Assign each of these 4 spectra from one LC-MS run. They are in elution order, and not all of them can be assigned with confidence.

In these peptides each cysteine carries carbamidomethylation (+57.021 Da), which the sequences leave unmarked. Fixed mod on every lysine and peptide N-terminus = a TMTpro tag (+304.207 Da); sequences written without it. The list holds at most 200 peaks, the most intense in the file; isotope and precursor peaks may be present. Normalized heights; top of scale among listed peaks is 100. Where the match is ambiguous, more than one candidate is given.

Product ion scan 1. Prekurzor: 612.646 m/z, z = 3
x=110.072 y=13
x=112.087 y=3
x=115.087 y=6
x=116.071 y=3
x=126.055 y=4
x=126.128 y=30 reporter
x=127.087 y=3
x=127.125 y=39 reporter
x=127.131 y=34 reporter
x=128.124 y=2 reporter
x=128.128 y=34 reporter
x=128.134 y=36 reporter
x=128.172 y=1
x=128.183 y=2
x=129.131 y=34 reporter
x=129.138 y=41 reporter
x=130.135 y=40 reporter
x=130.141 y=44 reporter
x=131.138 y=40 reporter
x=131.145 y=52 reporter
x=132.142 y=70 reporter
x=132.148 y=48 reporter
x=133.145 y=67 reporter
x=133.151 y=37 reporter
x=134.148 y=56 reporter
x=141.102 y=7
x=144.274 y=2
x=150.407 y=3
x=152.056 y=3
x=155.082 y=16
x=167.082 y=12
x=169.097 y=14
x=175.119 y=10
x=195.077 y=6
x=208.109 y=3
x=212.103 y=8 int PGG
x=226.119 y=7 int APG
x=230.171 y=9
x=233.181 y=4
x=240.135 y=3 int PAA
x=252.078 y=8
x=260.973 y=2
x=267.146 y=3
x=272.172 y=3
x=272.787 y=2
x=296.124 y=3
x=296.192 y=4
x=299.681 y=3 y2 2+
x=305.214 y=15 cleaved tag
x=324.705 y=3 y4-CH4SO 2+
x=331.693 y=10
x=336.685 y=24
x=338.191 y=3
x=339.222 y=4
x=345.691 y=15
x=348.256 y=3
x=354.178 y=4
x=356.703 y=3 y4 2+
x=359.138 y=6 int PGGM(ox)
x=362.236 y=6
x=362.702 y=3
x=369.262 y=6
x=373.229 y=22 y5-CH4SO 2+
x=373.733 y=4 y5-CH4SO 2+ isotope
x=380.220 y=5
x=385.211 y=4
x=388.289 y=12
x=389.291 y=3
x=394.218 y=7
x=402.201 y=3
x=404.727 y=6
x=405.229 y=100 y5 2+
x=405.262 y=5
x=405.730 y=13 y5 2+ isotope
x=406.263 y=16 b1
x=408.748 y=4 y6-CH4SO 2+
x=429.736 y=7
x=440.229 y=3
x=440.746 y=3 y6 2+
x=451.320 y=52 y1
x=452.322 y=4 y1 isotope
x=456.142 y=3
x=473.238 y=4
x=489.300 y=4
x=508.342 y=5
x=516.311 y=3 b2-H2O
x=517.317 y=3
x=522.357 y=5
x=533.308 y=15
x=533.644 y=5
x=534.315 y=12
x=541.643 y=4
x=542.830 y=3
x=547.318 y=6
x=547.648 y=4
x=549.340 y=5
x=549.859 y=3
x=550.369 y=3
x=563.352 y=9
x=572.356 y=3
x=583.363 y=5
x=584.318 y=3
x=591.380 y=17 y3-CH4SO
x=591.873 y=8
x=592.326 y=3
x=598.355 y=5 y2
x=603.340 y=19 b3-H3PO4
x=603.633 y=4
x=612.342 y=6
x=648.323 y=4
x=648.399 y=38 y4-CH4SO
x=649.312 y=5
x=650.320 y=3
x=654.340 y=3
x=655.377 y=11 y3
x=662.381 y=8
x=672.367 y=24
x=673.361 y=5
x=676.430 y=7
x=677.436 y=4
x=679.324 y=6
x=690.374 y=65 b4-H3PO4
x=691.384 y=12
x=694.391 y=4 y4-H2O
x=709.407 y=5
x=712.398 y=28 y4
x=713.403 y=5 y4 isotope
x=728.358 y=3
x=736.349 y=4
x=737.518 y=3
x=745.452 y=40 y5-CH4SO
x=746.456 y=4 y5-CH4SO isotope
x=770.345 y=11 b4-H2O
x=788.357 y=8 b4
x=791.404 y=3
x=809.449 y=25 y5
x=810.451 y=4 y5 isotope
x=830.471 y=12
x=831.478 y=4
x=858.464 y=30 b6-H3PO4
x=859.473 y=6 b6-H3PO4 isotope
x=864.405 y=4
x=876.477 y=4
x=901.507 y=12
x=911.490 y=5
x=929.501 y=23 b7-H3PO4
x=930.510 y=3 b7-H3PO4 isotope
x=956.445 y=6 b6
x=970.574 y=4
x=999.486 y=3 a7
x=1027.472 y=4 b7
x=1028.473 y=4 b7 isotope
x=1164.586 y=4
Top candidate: TQS(ph)SPAAPGGM(ox)K [0.70]; alternatively TQSS(ph)PAAPGGM(ox)K [0.30]
The fragments leave the site open.

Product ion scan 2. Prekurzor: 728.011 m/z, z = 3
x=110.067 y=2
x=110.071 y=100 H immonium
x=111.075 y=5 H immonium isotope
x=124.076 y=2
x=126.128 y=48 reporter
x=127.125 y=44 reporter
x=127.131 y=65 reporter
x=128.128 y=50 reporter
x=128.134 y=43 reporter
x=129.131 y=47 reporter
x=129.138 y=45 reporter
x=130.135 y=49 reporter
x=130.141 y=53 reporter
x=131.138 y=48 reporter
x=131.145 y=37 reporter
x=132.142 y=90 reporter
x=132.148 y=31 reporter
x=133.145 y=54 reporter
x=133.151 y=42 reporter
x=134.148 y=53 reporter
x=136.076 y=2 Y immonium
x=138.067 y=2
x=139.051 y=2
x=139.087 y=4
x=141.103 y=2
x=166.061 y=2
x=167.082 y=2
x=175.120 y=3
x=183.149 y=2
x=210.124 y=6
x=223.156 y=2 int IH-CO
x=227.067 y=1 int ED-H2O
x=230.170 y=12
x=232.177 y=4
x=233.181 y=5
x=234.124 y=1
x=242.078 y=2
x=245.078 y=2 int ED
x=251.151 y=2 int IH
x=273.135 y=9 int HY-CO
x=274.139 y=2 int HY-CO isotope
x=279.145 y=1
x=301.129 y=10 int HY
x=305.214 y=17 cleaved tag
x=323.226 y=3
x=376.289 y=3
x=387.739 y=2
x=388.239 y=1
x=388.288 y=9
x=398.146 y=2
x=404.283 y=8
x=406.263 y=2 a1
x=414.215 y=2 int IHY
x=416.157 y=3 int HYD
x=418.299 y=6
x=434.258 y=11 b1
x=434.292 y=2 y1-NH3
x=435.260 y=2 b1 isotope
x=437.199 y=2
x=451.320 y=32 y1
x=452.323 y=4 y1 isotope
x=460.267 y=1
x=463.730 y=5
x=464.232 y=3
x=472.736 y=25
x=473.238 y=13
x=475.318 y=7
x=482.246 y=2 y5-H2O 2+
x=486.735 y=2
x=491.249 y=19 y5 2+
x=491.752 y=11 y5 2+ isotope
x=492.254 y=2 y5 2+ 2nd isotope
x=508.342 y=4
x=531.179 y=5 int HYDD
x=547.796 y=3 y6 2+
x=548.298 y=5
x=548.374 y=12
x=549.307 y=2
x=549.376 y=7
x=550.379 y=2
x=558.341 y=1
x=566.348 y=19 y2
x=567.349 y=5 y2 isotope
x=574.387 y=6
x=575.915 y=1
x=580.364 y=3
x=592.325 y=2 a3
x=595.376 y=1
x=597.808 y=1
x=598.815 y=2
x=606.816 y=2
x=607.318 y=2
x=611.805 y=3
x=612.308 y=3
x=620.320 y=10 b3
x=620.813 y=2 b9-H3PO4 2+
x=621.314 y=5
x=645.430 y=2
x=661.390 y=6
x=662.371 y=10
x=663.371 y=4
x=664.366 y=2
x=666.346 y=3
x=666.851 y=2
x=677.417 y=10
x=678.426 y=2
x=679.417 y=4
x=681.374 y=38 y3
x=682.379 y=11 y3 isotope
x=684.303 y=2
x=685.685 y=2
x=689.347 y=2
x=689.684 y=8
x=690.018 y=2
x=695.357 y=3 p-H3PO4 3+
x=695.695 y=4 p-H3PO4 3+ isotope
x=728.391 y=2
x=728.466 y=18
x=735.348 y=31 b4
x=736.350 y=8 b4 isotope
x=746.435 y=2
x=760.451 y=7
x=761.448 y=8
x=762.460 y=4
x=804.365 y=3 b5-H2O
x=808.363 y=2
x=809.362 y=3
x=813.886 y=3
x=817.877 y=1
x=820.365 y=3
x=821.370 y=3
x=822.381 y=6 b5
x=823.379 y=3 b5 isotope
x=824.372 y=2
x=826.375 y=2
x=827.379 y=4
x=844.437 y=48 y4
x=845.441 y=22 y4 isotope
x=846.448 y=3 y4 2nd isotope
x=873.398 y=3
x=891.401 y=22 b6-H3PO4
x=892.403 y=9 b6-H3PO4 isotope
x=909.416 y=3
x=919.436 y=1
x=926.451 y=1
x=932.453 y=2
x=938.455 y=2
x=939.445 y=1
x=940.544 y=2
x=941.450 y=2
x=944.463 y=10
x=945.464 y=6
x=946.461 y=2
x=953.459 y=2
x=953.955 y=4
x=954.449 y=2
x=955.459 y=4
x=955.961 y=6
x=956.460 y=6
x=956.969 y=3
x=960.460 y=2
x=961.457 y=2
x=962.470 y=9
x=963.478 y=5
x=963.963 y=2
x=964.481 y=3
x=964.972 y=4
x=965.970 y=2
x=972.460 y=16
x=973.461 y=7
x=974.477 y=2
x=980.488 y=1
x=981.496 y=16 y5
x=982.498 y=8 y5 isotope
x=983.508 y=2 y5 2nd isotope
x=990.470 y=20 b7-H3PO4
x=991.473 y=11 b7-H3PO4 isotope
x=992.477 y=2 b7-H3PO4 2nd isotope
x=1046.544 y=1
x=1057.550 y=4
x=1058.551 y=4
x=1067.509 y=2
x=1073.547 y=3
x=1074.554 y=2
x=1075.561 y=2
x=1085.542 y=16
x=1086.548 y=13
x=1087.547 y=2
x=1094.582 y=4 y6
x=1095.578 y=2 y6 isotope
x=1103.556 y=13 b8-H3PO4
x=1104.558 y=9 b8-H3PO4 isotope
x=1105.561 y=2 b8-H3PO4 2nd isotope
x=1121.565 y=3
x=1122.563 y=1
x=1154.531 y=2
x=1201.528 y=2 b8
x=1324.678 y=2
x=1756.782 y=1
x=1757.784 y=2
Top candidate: EGEDSS(ph)VIHYDDK [0.90]; alternatively EGEDS(ph)SVIHYDDK [0.05]
The fragments leave the site open.
Elemental formula: C78[13C]14H143N18[15N]4O36P; Matched intensity: 73%; Bonds covered: 10 of 12; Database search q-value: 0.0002; Residues the ladder does not order: G2-E3, S6-V7

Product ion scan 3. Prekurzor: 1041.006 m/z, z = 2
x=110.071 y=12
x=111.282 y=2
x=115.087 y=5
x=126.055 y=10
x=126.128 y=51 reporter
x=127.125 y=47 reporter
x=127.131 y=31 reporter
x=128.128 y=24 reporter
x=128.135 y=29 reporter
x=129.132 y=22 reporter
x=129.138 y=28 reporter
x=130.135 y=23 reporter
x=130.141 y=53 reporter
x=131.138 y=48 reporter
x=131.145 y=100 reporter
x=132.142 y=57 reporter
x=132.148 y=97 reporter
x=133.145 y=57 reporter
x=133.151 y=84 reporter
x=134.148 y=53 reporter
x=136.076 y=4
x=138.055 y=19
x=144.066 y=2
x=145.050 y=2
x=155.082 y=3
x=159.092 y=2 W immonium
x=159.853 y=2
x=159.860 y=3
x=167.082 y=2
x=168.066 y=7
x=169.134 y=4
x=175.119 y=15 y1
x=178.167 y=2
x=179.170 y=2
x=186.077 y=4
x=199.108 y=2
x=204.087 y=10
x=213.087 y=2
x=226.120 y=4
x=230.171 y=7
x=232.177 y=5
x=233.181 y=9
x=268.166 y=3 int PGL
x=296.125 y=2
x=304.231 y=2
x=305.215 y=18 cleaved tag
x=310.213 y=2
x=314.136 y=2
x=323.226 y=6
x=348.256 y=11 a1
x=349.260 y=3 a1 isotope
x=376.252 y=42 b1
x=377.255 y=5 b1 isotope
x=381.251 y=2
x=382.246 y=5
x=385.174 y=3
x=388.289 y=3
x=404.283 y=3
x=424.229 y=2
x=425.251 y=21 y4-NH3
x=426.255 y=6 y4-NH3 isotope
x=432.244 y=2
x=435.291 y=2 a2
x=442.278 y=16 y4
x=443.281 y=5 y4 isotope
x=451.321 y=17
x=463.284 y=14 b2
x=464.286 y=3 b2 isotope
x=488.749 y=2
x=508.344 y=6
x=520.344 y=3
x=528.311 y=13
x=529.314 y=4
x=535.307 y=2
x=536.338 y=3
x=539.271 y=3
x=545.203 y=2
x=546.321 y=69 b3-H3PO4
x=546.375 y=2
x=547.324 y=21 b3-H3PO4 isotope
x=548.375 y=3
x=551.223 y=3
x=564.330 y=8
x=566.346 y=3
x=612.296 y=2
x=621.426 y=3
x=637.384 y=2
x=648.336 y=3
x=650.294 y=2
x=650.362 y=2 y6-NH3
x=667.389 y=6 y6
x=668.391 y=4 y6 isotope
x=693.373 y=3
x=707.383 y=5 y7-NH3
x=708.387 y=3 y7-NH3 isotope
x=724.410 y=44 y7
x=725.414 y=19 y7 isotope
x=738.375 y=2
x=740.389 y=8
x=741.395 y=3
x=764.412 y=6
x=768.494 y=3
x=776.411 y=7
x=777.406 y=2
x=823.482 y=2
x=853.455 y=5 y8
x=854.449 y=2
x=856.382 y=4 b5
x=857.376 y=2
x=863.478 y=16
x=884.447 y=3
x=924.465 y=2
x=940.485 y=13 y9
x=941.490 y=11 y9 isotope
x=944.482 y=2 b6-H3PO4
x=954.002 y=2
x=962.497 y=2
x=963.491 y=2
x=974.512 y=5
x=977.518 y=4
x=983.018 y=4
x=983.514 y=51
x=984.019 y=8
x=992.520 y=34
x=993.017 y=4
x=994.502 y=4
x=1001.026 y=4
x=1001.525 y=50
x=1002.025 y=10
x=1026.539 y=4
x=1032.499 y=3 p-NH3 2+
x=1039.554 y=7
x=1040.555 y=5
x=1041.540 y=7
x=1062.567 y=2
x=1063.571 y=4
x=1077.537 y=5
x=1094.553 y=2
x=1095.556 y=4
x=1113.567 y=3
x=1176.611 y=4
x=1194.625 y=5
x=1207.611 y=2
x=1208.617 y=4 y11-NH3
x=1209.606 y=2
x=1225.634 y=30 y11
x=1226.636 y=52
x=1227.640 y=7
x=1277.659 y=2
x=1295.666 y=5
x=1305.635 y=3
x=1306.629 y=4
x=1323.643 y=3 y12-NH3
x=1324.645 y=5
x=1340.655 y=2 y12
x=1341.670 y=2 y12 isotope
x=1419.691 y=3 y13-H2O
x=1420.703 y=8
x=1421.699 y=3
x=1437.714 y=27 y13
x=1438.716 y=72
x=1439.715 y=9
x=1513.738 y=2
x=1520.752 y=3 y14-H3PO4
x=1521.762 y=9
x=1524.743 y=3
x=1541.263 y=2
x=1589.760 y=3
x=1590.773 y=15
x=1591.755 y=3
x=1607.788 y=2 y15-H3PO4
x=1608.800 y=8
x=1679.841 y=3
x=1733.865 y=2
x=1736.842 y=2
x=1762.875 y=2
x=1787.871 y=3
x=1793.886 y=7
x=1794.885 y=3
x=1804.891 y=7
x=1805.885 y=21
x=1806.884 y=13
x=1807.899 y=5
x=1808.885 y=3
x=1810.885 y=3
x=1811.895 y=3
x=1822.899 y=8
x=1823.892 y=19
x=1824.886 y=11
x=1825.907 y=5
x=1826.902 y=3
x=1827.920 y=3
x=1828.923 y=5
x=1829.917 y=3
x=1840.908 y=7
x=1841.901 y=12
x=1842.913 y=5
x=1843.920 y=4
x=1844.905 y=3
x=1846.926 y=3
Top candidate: AST(ph)PDWVSEGPQPGLR [0.99]
Elemental formula: C82[13C]7H139N22[15N]2O31P; Matched intensity: 58%; Bonds covered: 11 of 15; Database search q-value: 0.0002; Residues the ladder does not order: W6-V7, P11-Q12, P13-L15

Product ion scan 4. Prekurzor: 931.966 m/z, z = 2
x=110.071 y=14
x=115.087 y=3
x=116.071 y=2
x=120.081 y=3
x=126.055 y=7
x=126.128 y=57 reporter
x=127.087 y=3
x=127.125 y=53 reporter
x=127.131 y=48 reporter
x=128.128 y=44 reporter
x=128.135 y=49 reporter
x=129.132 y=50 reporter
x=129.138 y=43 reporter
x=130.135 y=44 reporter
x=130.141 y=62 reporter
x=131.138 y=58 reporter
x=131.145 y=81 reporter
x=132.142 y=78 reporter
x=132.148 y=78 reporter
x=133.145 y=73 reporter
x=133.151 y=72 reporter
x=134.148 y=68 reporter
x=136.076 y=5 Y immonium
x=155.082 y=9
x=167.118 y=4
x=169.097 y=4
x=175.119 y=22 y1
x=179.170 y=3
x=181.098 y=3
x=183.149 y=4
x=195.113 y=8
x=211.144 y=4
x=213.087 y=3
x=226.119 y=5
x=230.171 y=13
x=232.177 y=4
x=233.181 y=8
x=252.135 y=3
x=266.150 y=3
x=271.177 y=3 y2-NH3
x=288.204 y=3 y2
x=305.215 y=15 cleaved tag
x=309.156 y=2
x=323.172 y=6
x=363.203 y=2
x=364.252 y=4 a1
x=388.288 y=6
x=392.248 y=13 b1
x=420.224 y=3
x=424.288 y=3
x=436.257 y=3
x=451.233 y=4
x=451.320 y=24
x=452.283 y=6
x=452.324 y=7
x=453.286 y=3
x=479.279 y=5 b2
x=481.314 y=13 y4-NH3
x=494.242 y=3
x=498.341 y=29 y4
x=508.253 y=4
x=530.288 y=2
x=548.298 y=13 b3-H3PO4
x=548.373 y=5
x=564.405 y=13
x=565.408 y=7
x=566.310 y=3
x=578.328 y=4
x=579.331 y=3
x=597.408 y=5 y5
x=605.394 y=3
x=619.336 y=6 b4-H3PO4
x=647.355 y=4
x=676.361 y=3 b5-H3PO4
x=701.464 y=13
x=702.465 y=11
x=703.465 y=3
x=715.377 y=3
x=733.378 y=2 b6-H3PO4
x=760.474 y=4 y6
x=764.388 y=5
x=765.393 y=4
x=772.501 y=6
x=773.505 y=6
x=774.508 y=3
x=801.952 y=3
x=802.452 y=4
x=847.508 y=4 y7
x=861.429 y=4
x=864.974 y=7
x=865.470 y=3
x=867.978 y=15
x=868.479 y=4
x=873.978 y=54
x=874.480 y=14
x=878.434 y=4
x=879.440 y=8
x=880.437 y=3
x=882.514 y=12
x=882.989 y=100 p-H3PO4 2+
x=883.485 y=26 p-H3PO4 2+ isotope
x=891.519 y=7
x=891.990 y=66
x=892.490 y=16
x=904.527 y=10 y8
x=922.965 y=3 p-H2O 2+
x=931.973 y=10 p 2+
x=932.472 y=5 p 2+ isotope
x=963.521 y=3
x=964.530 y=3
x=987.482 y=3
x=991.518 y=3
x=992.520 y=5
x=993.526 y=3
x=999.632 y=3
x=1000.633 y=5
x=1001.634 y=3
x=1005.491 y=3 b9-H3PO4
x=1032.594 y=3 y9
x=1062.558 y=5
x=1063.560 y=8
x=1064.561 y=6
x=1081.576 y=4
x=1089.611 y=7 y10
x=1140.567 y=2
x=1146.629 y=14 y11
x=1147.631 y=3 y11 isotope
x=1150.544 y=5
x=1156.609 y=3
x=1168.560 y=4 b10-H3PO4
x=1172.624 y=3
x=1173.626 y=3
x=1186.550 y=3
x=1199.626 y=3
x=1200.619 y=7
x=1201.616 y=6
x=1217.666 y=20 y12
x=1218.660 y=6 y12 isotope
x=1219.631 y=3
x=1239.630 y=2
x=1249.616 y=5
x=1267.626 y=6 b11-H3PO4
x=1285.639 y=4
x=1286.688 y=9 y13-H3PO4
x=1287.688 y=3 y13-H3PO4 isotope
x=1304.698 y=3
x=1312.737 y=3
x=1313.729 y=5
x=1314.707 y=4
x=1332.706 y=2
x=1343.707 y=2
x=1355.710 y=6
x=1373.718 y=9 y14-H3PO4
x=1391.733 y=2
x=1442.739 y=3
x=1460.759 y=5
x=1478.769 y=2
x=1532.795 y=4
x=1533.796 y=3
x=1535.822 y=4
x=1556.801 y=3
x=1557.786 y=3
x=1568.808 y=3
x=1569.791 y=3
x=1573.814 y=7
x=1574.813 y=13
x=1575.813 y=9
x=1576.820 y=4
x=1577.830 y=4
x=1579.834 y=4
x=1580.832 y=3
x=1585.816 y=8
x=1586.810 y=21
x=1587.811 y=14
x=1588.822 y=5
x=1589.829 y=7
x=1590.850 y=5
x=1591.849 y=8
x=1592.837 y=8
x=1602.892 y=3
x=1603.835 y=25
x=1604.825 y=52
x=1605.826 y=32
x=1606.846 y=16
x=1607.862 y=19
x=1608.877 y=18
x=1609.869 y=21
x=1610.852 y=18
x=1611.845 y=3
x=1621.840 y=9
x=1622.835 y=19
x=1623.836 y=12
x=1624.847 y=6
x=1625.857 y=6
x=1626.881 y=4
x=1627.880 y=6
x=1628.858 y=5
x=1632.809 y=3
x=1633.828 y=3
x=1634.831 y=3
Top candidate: SSS(ph)AGGQGSYVPLLR [0.90]
Elemental formula: C71[13C]7H129N20[15N]2O28P; Matched intensity: 56%; Bonds covered: 13 of 14; Residues the ladder does not order: P12-L13

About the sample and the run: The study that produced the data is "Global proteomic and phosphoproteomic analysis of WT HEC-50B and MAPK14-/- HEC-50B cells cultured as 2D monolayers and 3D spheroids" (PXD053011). The specimen is from Homo sapiens. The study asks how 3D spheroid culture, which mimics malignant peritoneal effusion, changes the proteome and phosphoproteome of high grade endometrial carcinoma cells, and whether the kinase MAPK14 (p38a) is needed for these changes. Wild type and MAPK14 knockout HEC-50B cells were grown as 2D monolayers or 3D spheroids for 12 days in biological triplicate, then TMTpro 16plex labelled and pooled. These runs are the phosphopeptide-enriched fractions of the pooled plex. CSK lysis, reduction/alkylation, LysC/trypsin digestion, TMTpro 16plex labelling, pooling, high pH reversed-phase fractionation, Fe-NTA phosphopeptide enrichment; nanoLC on Aurora C18, 100 min gradient, Orbitrap Exploris 480 turboTMTpro, HCD. The peptides come from proteins digested with trypsin. Instrument: Orbitrap Exploris 480, HCD.